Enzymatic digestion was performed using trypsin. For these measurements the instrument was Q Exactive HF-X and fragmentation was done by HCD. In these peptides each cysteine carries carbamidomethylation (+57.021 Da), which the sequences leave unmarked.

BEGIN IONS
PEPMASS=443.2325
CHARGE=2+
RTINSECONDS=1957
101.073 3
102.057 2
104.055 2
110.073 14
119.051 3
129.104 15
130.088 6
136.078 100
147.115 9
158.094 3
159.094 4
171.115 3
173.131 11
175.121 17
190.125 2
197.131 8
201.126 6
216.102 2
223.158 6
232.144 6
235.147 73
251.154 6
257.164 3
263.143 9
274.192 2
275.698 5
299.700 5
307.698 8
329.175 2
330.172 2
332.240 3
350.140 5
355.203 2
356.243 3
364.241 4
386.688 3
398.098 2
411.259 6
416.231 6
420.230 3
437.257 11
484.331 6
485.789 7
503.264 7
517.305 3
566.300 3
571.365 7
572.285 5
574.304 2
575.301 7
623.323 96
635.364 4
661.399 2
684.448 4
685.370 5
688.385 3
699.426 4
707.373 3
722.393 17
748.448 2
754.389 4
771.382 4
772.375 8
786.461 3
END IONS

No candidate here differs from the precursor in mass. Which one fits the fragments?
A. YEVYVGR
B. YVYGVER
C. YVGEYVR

Answer C: YVGEYVR.

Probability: 99%
Matched peaks: 136.078 = Imm-Y; 623.323 = y5; 235.147 = a2; 722.393 = y6; 175.121 = y1; 437.257 = y3; 263.143 = b2; 350.140 = int(GEY); 257.164 = y2-NH3; 420.230 = y3-NH3; 566.300 = y4; 158.094 = y1-NH3; 102.057 = Imm-E; 274.192 = y2